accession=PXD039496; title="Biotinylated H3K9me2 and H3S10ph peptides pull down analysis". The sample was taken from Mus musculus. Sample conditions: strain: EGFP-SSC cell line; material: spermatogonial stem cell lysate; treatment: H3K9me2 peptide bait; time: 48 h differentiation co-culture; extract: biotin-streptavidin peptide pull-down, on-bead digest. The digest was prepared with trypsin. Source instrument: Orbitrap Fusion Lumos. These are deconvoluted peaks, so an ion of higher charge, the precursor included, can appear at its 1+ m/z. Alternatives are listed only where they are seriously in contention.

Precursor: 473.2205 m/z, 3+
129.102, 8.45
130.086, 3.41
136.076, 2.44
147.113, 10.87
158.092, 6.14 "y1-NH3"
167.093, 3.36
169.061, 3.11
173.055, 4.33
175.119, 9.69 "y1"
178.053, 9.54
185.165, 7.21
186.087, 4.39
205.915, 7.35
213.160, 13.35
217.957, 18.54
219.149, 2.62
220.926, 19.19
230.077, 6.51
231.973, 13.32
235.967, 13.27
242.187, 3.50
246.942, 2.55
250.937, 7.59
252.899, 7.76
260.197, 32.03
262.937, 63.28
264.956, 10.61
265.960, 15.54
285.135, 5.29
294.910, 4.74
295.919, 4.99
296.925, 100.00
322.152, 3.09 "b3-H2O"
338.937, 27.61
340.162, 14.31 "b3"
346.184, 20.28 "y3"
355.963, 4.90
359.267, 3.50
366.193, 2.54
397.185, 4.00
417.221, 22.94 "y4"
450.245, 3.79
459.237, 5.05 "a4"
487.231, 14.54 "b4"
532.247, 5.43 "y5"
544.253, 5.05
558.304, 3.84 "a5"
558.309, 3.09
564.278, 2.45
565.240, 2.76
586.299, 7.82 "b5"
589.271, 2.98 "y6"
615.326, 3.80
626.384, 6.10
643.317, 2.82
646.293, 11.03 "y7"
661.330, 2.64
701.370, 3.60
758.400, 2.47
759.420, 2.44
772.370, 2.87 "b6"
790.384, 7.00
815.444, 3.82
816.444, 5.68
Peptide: TTHFVE[Carbamidomethyl]GGDAGNR 60% / [Carbamidomethyl]-TTHFVEGGDAGNR 5% / something unlisted 35%
Observed mass: 1416.640 Da